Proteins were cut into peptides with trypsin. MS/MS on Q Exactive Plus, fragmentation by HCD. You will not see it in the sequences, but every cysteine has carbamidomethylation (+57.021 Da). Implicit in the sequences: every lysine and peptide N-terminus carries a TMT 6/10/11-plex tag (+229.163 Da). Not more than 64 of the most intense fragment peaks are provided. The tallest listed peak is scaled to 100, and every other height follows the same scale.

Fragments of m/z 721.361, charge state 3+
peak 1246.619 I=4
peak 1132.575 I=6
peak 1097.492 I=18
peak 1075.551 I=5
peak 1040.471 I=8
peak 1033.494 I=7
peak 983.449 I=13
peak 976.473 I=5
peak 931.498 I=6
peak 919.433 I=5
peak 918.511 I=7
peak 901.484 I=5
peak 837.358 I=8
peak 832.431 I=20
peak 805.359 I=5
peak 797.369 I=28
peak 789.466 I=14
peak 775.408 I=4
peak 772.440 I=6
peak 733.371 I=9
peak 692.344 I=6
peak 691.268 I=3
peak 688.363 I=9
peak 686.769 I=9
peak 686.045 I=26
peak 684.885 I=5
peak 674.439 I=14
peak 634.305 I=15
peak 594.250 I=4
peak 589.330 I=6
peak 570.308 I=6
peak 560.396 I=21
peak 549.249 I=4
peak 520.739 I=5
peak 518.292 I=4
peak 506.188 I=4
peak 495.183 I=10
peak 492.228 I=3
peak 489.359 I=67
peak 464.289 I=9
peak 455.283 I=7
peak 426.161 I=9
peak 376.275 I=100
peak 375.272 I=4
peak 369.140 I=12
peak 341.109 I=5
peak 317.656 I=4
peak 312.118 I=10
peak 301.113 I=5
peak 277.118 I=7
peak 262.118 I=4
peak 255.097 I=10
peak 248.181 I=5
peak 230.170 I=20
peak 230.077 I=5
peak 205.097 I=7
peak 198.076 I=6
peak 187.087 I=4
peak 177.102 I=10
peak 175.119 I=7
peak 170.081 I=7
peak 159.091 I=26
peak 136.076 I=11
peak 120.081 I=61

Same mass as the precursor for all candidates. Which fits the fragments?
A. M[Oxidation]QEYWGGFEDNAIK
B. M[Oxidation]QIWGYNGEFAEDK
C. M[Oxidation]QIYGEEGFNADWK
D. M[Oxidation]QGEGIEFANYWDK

(A)
Compare the matched b and y ions: 11 for A, 1 for B, 1 for C and 1 for D.

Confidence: 99%
Peak annotations: y1+ (376.275), y2+ (489.359), imm(F) (120.081), b4+ (797.369), imm(W) (159.091), y3+ (560.396), intact tag (230.170), b7+ (1097.492), b3+ (634.305), y5+ (789.466), y4+ (674.439), b5+ (983.449), imm(Y) (136.076), int GF-CO (177.102), b4-CH4SO+ (733.371), b6+ (1040.471), int FE (277.118), b7-CH4SO+ (1033.494), int GF (205.097), y6+ (918.511), y5-NH3+ (772.440), b3-CH4SO+ (570.308), y6-NH3+ (901.484), b6-CH4SO+ (976.473), int DN (230.077), int DNA (301.113), int GGF (262.118), int FEDN (506.188)